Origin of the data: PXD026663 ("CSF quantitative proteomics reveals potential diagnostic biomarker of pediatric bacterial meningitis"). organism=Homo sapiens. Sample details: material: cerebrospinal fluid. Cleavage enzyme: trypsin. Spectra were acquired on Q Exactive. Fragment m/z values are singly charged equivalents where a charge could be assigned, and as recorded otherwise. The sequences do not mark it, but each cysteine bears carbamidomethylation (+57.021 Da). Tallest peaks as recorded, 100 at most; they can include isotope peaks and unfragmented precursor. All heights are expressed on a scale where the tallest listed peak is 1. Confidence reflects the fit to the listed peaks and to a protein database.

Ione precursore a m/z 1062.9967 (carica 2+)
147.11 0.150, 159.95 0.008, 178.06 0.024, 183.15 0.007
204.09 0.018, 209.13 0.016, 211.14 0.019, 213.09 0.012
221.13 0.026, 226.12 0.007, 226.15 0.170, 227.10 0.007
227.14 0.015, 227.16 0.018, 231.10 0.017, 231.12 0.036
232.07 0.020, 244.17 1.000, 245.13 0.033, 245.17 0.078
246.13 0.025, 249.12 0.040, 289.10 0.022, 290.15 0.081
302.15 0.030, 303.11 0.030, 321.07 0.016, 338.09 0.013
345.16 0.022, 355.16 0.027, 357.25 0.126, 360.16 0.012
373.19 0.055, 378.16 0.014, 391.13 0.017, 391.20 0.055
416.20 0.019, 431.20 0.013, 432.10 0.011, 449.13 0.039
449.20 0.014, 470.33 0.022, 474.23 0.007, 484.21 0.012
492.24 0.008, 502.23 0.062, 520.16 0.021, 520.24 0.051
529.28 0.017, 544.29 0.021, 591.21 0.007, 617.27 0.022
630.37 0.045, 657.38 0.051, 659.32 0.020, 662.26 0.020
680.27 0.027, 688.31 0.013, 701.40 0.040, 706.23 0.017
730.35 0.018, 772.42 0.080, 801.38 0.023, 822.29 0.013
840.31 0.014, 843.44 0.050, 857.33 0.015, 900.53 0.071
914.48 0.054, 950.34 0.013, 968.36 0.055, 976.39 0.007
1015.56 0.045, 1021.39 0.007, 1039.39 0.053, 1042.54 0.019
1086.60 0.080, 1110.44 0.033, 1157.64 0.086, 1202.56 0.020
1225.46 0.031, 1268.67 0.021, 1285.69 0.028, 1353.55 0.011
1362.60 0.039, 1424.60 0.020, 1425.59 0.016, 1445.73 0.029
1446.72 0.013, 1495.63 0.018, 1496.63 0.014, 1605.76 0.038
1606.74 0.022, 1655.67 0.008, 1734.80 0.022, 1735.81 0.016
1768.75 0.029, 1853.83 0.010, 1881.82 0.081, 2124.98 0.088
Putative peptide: AAFTECCQAADKAACLLPK
Estimated confidence: secure, 99%
Modifications: only the fixed ones
Elemental formula: C89H145N25O29S3
Bonds covered: 16 of 18
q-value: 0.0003
Taxon: Homo sapiens
Measured neutral mass: 2123.979 Da
Fragment ions: y1 (147.11); int LP-CO (183.15); int LP (211.14); int TE-H2O (213.09); int FT-CO (221.13); y2-H2O (226.15); y2-NH3 (227.14); y2-H2O 13C (227.16); int TE (231.10); int AC (232.07); y2 (244.17); y2 13C (245.17); int FT (249.12); int CQ (289.10); b3 (290.15); int AAC (303.11); int CC (321.07); int ACL (345.16); y3 (357.25); int FTE-H2O (360.16); b4-H2O (373.19); int FTE (378.16); int TEC (391.13); b4 (391.20); int AACL (416.20); int CCQ (449.13); int AFTE (449.20); y4 (470.33); a5 (492.24); b5-H2O (502.23); int CCQA (520.16); b5 (520.24); y5 (630.37); b6-H2O (662.26); b6 (680.27); y6 (701.40); b7-H2O (822.29); b7 (840.31); y8 (900.53); b8-H2O (950.34); b8 (968.36); y9 (1015.56); b9-H2O (1021.39); b9 (1039.39); y10 (1086.60); b10 (1110.44); y11 (1157.64); b11 (1225.46); y12-NH3 (1268.67); y12 (1285.69); b12 (1353.55); b13 (1424.60); b13 13C (1425.59); y13 (1445.73); b14 (1495.63); b14 13C (1496.63); y14 (1605.76); b15 (1655.67); y15 (1734.80); y15 13C (1735.81); b16 (1768.75); a17 (1853.83); b17 (1881.82); precursor (2124.98)